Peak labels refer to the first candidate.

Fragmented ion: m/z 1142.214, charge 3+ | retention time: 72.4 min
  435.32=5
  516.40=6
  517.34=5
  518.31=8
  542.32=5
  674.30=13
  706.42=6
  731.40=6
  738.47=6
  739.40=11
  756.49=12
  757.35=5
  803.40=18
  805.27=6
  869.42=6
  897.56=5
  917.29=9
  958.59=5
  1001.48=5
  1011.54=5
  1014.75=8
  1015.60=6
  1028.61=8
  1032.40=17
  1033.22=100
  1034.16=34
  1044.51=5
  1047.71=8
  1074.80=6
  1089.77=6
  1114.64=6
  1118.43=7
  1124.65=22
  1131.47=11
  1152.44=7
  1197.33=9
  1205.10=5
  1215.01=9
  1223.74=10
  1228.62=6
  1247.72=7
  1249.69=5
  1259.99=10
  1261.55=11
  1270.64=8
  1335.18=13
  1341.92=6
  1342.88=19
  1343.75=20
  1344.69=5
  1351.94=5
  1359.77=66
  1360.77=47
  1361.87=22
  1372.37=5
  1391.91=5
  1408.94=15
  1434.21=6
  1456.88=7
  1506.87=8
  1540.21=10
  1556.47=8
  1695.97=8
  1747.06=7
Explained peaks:
- y7, 674.30
- y8 +E, 803.40
- y10 +QL, 1044.51
- y11 +S, 1131.47
- y20++, 1033.22
- y21++ +I, 1089.77
- y23++ +SQ, 1197.33
- y24++ +Q(deam), 1261.55
- y25++ +F, 1335.18
- y29++, 1556.47
- b7, 756.49
- b9 +FQ(deam), 1032.40
- b11 +SQ, 1247.72
- b29++, 1540.21
- b7-H2O, 738.47
- b7-NH3, 739.40
- b12-H2O, 1342.88
- b12-NH3, 1343.75
- b7 M+1, 757.35
- b12-NH3 M+1, 1344.69
Interpretation: TLVNTNIFQ(deam)SQIPGGM(ox)LSN(deam)MESQLEAQGAGDR - 0.25 / TLVNTNIFQSQIPGGM(ox)LSN(deam)MESQLEAQGAGDR at M+1 - 0.25 / TLVNTNIFQ(deam)SQIPGGMLSN(deam)M(ox)ESQLEAQGAGDR - 0.25 / TLVNTNIFQSQ(deam)IPGGM(ox)LSN(deam)MESQLEAQGAGDR - 0.10
Measured neutral mass: 3423.620 Da

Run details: The origin of the sample is Cutibacterium granulosum DSM 20700. Enzyme: trypsin. Precursors were fragmented using CID; instrument: Orbitrap Fusion Lumos. Low-resolution MS/MS; allow 0.5 m/z on fragment masses.